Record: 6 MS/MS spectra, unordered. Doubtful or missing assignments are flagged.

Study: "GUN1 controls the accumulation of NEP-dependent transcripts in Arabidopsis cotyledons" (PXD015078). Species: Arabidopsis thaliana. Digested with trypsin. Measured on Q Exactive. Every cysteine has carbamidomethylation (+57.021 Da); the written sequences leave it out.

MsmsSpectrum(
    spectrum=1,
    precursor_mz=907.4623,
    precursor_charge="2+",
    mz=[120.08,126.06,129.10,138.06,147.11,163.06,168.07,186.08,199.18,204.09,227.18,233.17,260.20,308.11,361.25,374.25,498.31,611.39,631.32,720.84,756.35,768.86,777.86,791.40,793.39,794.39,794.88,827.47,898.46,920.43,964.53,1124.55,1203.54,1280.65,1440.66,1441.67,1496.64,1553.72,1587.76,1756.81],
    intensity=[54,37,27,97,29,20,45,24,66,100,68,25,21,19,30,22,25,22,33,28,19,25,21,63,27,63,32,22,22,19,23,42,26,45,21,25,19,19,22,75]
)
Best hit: ILFCGVCHTDLHTIK (0.99)
Explained intensity: 51%
Bonds covered: 11 of 14
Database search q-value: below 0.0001
Neutral mass: 1812.910 Da
Residues whose order the peaks leave open: G5-V6, T9-D10
Peaks accounted for: 120.08 [immonium F] | 129.10 [y1-H2O] | 147.11 [y1] | 199.18 [a2] | 227.18 [b2] | 260.20 [y2] | 308.11 [internal FC] | 361.25 [y3] | 374.25 [b3] | 498.31 [y4] | 611.39 [y5] | 720.84 [y12++] | 768.86 [b13-H2O++] | 777.86 [b13++] | 794.39 [y13++] | 827.47 [y7] | 898.46 [precursor-H2O++] | 964.53 [y8] | 1124.55 [y9] | 1203.54 [b10] | 1280.65 [y11] | 1587.76 [y13]

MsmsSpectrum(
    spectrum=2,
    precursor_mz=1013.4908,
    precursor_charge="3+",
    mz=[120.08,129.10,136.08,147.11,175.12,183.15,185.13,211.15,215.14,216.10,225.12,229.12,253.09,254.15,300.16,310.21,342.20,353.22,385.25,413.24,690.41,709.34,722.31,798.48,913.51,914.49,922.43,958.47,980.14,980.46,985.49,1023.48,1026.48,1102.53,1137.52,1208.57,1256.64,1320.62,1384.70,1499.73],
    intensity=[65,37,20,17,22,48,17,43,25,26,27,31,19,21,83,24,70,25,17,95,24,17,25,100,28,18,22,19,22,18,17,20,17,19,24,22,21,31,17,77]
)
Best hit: ELGVPIVMHDYLTGGFTANTSLSHYCR (0.90)
Explained intensity: 37%
Bonds covered: 8 of 26
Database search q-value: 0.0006
Neutral mass: 3037.451 Da
Residues whose order the peaks leave open: E1-G3, P5-T17, S21-L22, S23-C26
Peaks accounted for: 120.08 [immonium F] | 136.08 [immonium Y] | 175.12 [y1] | 215.14 [a2] | 216.10 [internal TGG] | 225.12 [b2-H2O] | 254.15 [internal GVP] | 300.16 [b3] | 310.21 [internal VPI] | 690.41 [b7-H2O] | 722.31 [y5] | 922.43 [y7] | 1023.48 [y8] | 1137.52 [y9] | 1208.57 [y10] | 1320.62 [y23++]

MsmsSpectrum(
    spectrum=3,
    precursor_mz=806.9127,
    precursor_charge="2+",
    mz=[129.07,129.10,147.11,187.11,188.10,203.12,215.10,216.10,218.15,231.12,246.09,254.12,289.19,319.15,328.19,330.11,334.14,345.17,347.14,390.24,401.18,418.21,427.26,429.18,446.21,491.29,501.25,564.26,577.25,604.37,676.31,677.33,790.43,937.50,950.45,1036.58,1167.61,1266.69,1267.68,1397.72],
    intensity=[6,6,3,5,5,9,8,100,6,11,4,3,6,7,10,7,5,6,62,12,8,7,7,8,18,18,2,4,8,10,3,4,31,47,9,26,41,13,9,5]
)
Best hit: TNMVMVFGEITTAAK (0.99)
Explained intensity: 86%
Bonds covered: 12 of 14
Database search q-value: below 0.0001
Neutral mass: 1611.811 Da
Residues whose order the peaks leave open: T1-N2, G8-E9
Peaks accounted for: 129.10 [y1-H2O] | 147.11 [y1] | 188.10 [a2] | 203.12 [internal MV-CO] | 216.10 [b2] | 218.15 [y2] | 231.12 [internal MV] | 246.09 [internal NM] | 289.19 [y3] | 319.15 [a3] | 330.11 [b3-NH3] | 334.14 [internal FGE] | 347.14 [b3] | 390.24 [y4] | 418.21 [a4] | 429.18 [b4-NH3] | 446.21 [b4] | 491.29 [y5] | 577.25 [b5] | 604.37 [y6] | 676.31 [b6] | 790.43 [y8] | 937.50 [y9] | 1036.58 [y10] | 1167.61 [y11] | 1266.69 [y12] | 1397.72 [y13]

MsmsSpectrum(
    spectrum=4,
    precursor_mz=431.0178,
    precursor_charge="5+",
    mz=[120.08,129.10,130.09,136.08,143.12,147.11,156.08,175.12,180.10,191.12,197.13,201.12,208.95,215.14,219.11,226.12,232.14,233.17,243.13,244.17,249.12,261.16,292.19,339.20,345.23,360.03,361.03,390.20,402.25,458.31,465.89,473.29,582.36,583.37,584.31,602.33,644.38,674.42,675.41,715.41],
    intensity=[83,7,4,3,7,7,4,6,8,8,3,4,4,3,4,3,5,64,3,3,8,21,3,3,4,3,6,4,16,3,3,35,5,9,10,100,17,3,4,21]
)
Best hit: IM(+15.99)GLDLPHGGHLSHGFM(+15.99)TAK (0.50)
Neutral mass: 2150.053 Da
Peaks accounted for: 120.08 [immonium F] | 129.10 [y1-H2O] | 130.09 [y1-NH3] | 147.11 [y1] | 197.13 [b2-CH4SO] | 201.12 [y2-NH3] | 465.89 [y13+++]

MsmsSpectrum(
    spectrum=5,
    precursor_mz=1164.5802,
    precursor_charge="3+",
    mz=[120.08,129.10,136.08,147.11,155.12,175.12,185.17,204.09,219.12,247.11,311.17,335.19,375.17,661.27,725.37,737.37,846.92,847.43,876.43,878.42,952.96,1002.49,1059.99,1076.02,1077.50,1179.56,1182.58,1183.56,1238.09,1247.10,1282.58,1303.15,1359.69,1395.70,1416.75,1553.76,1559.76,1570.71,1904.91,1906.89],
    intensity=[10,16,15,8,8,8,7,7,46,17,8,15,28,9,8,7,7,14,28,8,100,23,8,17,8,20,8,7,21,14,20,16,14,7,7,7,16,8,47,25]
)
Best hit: M(+15.99)VQNGDILLQNVFVPDEDRLPGVNSFQDTSK (0.90)
Explained intensity: 67%
Bonds covered: 13 of 30
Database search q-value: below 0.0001
Neutral mass: 3490.719 Da
Residues whose order the peaks leave open: M1-V2, N4-D6, L9-Q10, N11-V12, P15-D16, E17-L20, P21-D28, T29-S30
Peaks accounted for: 120.08 [immonium F] | 129.10 [y1-H2O] | 147.11 [y1] | 219.12 [a2] | 247.11 [b2] | 311.17 [b3-CH4SO] | 335.19 [y3] | 375.17 [b3] | 661.27 [b6] | 846.92 [y15++] | 847.43 [y15++ M+1] | 952.96 [y17++] | 1002.49 [y18++] | 1076.02 [y19++] | 1179.56 [y11] | 1182.58 [y21++] | 1238.09 [y22-NH3++] | 1303.15 [y23++] | 1359.69 [y24++] | 1904.91 [y17]

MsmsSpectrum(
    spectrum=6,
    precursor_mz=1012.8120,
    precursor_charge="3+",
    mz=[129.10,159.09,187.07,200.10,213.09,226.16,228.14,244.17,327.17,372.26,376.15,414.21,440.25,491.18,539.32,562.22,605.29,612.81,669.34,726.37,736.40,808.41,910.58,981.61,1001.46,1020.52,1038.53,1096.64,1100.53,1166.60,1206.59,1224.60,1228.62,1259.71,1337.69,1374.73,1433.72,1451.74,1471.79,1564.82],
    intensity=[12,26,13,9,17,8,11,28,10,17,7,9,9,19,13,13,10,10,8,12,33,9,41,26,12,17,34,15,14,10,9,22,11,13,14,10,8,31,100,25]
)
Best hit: QAITAAGTGCM(+15.99)AALDAEHYLQEIGSQEGK (0.60)
Neutral mass: 3035.414 Da
Peaks accounted for: 129.10 [y1-H2O] | 200.10 [b2] | 605.29 [y6]